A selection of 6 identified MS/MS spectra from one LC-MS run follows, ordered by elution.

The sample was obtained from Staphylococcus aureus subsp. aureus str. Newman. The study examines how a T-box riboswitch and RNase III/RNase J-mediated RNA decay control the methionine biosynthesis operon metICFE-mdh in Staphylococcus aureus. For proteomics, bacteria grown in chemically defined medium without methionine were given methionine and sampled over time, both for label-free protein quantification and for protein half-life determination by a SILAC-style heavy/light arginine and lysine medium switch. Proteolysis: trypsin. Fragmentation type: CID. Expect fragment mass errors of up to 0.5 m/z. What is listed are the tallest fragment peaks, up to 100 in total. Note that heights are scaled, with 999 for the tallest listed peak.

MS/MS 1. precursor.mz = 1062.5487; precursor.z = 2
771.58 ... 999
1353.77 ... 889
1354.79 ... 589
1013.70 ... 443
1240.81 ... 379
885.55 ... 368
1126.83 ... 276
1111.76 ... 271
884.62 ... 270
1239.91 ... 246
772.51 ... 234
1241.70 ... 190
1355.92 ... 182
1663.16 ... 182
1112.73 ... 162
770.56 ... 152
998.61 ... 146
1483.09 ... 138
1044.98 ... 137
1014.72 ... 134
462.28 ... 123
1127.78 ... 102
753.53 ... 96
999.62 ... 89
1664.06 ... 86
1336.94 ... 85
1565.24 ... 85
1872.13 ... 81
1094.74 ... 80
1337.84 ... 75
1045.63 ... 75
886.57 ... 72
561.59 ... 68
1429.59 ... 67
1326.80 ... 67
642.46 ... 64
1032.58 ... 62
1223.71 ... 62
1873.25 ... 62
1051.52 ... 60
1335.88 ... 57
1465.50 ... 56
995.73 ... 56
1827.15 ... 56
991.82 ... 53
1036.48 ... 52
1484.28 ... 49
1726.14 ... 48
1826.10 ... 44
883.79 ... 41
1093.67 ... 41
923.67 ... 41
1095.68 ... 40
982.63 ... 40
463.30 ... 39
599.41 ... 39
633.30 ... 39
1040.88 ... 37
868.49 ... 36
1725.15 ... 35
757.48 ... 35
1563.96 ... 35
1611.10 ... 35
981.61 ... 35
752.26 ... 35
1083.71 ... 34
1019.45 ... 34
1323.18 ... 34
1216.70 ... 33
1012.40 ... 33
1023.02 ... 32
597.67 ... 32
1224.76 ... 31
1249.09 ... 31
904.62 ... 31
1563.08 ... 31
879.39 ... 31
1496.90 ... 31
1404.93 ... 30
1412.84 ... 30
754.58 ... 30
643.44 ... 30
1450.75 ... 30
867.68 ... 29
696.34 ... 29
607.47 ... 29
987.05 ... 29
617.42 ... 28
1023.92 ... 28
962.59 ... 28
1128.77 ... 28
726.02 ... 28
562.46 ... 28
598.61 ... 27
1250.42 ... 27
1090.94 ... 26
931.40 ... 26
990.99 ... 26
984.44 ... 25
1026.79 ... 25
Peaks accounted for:
y4 462.28
y5 +V 561.59
y7 +PI 771.58
y8 +I 884.62
y9 +E 1013.70
y10 +I 1126.83
y11 +L 1239.91
y13 +QD 1483.09
y14 +Q 1611.10
y15 +N 1725.15
y16 +F 1872.13
b5 642.46
b6 +Q 770.56
b7 +D 885.55
b8 +L 998.61
b9 +I 1111.76
b10 +E 1240.81
b11 +I 1353.77
b12 +P 1450.75
b13 +I 1563.96
b14 +V 1663.16
b15 +Y 1826.10
y9-18 995.73
b7-17 868.49
b8-17 981.61
b9-18 1093.67
b9-17 1094.74
b10-17 1223.71
b11-18 1335.88
a9 1083.71
b6-17 or y7-18 753.53
y12-18 or b11-17 1336.94
y4+i 463.30
y5+i 562.46
b5+i 643.44
y7+i 772.51
b7+i 886.57
b8+i 999.62
y9+i 1014.72
b9-17+i 1095.68
b9+i 1112.73
y10+i 1127.78
b10-17+i 1224.76
b10+i 1241.70
y13+i 1484.28
b14+i 1664.06
b15+i 1827.15
y16+i 1873.25
Candidate: HDFNQQDLIEIPIVYGSK[Label:13C(6)15N(2)] (confidence 99%)

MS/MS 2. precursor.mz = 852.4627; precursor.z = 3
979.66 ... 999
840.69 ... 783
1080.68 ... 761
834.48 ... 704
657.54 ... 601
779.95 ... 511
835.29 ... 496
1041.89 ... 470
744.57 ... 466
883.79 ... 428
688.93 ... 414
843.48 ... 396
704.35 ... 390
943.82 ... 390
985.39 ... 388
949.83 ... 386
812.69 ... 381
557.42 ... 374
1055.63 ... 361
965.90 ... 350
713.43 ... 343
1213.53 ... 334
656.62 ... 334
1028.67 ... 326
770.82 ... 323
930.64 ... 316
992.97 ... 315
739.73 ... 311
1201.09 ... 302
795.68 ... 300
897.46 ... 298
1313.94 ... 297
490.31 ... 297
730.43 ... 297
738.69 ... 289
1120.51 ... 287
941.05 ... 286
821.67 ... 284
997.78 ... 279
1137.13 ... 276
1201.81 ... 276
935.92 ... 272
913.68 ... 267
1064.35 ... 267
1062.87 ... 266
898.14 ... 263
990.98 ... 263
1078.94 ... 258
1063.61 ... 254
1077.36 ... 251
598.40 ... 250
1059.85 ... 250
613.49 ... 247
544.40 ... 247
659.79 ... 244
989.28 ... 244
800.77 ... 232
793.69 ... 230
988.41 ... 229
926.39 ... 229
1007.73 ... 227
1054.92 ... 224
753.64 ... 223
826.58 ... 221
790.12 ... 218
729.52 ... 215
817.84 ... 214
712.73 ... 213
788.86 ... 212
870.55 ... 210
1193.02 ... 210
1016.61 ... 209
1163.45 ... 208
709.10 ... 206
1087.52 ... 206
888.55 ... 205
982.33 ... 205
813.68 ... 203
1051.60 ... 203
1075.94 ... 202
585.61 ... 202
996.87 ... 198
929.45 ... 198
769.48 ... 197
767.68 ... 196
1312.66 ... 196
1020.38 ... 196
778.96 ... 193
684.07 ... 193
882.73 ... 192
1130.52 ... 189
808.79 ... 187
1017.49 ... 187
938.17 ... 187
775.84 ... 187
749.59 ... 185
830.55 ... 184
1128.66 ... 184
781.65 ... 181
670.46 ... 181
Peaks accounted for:
y6 670.46
y7 +V 769.48
y9 +PI 979.66
y10 +T 1080.68
y14^2 779.95
b13^2 688.93
b14^2 +V 738.69
b18^2 943.82
b20^2 +LG 1028.67
b23^2 +DET 1201.09
y10-17 1063.61
b6 or y5 557.42
y13^2 or b14-18^2 729.52
Candidate: VLTAATQLQATDYVTPIVLGDETK[Label:13C(6)15N(2)] (confidence 90%)

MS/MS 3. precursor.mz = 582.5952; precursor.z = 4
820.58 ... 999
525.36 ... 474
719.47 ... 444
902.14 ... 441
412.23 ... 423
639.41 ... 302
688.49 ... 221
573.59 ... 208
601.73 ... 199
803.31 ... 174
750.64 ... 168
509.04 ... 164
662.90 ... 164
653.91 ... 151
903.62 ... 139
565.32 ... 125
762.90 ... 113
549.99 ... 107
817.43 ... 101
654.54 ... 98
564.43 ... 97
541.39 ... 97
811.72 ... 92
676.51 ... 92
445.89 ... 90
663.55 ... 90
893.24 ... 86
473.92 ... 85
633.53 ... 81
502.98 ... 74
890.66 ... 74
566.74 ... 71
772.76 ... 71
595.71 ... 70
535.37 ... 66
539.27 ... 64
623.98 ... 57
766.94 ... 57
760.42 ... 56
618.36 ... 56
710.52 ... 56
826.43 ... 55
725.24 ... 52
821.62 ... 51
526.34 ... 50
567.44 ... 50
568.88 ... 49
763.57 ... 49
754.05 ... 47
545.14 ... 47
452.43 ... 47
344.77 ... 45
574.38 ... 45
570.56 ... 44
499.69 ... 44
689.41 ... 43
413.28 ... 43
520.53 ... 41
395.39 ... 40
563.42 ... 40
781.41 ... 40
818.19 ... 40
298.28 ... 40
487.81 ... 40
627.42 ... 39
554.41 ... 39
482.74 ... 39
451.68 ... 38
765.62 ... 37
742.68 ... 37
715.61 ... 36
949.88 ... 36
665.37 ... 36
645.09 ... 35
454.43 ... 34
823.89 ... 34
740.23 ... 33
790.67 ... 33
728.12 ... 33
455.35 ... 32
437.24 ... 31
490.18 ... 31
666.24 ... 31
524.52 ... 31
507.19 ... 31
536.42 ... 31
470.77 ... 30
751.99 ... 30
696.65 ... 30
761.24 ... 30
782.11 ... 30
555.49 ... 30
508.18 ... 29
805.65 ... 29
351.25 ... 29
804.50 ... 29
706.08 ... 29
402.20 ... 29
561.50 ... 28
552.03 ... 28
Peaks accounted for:
y2 +LR[Label:13C(6)15N(4)] 298.28
y3 +N 412.23
y4 +L 525.36
y5 +Y 688.49
y6 +D 803.31
y7^2 +S 445.89
b5 563.42
b6 +I 676.51
b8 +NI 903.62
b12^2 662.90
b13^2 +L 719.47
b14^2 +S 762.90
b14^3 509.04
b15^2 +D 820.58
b16^2 +Y 902.14
b16^3 601.73
b17^3 +L 639.41
b12-18^2 653.91
b15-18^2 811.72
b16-18^2 893.24
y3+i 413.28
y4+i 526.34
y5+i 689.41
y6+i 804.50
Candidate: K[Label:13C(6)15N(2)]LAELINIK[Label:13C(6)15N(2)]PSTLSDYLNLR[Label:13C(6)15N(4)] (confidence 99%)

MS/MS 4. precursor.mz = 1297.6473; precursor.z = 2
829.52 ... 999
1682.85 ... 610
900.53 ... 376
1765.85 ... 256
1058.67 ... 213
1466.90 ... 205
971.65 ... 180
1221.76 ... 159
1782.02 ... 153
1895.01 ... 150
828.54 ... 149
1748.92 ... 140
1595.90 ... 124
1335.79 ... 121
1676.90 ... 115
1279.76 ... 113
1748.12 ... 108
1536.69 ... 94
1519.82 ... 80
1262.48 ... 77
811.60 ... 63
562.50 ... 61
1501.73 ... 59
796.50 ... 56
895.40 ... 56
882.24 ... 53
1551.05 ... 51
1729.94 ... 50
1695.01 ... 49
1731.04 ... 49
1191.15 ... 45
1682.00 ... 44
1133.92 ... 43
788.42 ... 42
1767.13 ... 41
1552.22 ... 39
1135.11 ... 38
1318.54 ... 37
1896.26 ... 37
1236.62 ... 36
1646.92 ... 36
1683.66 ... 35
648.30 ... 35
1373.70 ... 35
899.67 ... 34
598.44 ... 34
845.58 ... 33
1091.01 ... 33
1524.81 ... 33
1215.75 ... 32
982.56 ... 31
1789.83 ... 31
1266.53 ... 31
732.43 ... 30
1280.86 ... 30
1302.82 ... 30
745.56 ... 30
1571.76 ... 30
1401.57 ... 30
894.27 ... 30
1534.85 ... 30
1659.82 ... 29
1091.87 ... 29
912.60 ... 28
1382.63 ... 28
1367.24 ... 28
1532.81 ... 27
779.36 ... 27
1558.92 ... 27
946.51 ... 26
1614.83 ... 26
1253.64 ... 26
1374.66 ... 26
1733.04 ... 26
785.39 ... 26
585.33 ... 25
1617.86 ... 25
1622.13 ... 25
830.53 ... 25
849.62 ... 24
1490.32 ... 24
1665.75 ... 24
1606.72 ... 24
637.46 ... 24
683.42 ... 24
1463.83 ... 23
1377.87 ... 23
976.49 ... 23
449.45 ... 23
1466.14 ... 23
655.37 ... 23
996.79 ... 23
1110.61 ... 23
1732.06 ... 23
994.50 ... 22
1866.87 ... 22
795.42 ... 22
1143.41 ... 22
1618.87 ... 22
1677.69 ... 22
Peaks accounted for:
y3 +TYR[Label:13C(6)15N(4)] 449.45
y4 +L 562.50
y6 +GI 732.43
y7 +P 829.52
y8 +A 900.53
y9 +A 971.65
y10 +S 1058.67
y11 +Y 1221.76
y12 +N 1335.79
y13 +M 1466.90
y14 +E 1595.90
y15 +S 1682.85
y16 +V 1782.02
y17 +L 1895.01
y22^2 1191.15
b9 912.60
b13 1373.70
b14 +Y 1536.69
b17 +SAA 1765.85
y7-18 811.60
b7-17 683.42
b8-18 795.42
b8-17 796.50
b10-17 982.56
b11-18 1110.61
b14-17 1519.82
b15-17 1606.72
b16-18 1676.90
b17-17 1748.92
y7+i 830.53
b13+i 1374.66
y15+i 1683.66
Candidate: VNNDGSILVSEMNYSAAPGILTYR[Label:13C(6)15N(4)] (confidence 99%)

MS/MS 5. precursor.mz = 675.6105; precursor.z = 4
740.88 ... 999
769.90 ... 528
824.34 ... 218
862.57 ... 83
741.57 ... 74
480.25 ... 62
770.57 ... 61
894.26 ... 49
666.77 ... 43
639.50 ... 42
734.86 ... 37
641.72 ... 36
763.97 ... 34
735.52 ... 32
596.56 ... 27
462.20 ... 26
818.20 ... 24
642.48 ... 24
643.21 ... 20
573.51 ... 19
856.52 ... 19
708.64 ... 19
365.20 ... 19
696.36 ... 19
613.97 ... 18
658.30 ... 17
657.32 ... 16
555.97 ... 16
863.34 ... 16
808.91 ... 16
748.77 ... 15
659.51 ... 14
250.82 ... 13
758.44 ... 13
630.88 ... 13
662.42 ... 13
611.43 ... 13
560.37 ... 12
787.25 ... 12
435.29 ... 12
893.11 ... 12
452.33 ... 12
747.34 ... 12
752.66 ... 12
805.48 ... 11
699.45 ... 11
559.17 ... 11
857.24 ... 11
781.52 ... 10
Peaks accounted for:
y11^2 639.50
y15^2 894.26
y15^3 596.56
y19^3 740.88
y20^3 +S 769.90
y21^3 +Y 824.34
y22^3 +D 862.57
b5 480.25
b5-18 462.20
Candidate: GGDYSPSIK[Label:13C(6)15N(2)]PWILPNFTALVNHEK[Label:13C(6)15N(2)] (confidence 99%)

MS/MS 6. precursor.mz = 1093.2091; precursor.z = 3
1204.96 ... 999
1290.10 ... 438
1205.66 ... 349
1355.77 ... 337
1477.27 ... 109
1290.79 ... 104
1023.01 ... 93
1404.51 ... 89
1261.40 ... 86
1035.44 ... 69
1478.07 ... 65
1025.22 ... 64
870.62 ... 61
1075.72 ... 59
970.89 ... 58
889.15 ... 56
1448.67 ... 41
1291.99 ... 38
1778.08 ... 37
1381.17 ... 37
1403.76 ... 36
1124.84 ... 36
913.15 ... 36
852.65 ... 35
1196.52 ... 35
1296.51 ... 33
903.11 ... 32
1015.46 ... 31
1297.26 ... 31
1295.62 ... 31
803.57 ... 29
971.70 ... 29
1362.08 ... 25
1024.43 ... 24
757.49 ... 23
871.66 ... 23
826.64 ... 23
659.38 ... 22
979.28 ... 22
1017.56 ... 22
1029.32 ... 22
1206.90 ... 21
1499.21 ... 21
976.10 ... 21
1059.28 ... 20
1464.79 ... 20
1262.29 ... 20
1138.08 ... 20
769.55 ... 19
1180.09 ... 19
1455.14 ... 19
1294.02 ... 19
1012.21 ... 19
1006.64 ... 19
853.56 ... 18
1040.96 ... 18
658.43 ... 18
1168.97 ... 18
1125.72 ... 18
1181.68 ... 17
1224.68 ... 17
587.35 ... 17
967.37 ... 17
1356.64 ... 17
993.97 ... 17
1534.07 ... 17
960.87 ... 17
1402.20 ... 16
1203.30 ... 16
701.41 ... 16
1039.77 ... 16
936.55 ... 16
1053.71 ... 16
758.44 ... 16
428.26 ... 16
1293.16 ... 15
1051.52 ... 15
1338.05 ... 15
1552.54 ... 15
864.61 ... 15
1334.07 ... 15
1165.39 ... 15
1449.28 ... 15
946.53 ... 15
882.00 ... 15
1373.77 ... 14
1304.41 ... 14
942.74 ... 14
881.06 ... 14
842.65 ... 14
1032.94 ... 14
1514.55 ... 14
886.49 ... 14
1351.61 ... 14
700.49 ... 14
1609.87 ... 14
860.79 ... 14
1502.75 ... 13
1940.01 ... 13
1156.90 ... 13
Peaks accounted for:
y15^2 889.15
y20^2 1204.96
y20^3 803.57
y21^2 +L 1261.40
y22^2 +G 1290.10
b7 757.49
b8 +L 870.62
b8+i 871.66
Candidate: VLIGWMGLPEIEYPTDNEGWAHC[Carbamidomethyl]LTIPR[Label:13C(6)15N(4)] (confidence 85%)